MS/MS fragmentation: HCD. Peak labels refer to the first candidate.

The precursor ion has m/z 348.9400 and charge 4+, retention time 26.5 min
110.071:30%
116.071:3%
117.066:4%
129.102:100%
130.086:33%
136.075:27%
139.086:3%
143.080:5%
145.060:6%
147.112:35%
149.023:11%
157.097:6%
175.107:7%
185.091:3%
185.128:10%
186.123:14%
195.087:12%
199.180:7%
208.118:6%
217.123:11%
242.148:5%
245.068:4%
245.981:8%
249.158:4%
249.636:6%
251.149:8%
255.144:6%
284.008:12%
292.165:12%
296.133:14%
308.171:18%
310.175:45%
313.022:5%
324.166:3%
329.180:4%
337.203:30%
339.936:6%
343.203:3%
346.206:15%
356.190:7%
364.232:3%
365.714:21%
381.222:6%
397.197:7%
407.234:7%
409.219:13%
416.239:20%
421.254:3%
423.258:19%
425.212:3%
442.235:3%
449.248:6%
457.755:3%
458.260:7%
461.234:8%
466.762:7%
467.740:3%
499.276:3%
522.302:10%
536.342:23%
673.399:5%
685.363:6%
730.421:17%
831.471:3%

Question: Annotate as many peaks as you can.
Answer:
y1 +K	147.112
y2 +Y	310.175
y3 +I	423.258
y4 +L	536.342
y5 +H	673.399
y5++	337.203
y6 +G	730.421
y6++	365.714
y7 +T	831.471
y7++	416.239
y8++ +T	466.762
b2 +SG	145.060
b5 +KST	461.234
b10+++	324.166
y1-H2O	129.102
y1-NH3	130.086
y2-H2O	292.165
y7-H2O++	407.234
y8-H2O++	457.755
b3-H2O	255.144
a2	117.066
internal GK	186.123
internal GH	195.087
internal HL	251.149
internal TGH	296.133
internal GHL	308.171
internal HLI	364.232
internal TGHL	409.219
internal GHLI	421.254
imm. H	110.071
imm. Y	136.075

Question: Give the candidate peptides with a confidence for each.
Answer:
#1 SGKSTTTGHLIYK	0.99

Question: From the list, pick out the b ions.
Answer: b2, b5 and b10.